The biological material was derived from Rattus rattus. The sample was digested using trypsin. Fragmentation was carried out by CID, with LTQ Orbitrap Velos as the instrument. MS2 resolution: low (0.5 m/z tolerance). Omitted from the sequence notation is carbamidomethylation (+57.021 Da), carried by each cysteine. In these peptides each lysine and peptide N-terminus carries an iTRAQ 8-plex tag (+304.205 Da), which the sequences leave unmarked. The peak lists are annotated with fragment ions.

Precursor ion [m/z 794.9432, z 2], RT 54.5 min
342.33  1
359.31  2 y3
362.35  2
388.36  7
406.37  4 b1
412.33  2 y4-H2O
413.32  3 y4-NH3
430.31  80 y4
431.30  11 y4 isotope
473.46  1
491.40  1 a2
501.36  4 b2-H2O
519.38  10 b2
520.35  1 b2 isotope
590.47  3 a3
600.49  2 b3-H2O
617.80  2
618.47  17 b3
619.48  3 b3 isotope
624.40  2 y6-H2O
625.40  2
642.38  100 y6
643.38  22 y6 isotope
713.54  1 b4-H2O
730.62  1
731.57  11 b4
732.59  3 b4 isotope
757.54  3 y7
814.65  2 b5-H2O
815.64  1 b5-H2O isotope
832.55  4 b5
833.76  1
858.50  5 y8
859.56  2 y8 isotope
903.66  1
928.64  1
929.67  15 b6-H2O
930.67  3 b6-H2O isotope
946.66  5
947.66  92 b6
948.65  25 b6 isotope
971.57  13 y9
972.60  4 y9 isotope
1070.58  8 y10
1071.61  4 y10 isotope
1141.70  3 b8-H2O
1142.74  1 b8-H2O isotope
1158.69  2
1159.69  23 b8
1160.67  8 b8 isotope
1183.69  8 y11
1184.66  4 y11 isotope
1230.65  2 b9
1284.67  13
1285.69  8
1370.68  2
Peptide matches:
1) TLVLTDPDAPSR, probability 0.99
Mods: only the fixed ones
Elemental formula: C62[13C]7H117N18[15N]O23
Theoretical neutral mass: 1587.8775 Da
Precursor error: -3.5 ppm
Backbone bonds with an ion: 8 of 11
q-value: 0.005
From protein: Phosphatidylethanolamine-binding protein 1 (Pebp1, P31044)
Termini: one end was not made by the enzyme
Order not shown by the fragments: P7-D8, P10-R12